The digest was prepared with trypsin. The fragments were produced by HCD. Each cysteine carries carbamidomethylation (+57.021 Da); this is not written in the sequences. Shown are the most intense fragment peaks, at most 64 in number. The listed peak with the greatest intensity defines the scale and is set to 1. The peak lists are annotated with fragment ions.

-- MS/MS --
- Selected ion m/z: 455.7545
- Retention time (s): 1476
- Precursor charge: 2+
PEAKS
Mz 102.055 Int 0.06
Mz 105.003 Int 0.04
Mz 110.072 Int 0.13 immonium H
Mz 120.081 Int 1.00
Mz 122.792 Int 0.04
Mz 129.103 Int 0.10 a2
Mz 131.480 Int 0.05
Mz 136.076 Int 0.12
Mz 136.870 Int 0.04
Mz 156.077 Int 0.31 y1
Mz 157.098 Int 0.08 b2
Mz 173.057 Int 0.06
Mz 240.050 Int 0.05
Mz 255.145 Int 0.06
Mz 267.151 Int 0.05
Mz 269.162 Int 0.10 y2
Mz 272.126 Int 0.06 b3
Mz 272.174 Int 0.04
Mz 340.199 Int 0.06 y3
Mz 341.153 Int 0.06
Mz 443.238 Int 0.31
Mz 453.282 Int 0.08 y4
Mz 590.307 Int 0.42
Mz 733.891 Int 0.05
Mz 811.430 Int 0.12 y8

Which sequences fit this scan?
VGDSVIAIH
Match probability: 0.99

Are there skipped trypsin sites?
Zero.

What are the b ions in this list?
b2 and b3.

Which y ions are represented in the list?
y1, y2, y3, y4 and y8.

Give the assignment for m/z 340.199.
The ion observed at m/z 340.199 is y3. It represents the last 3 residues (AIH), charge 1+.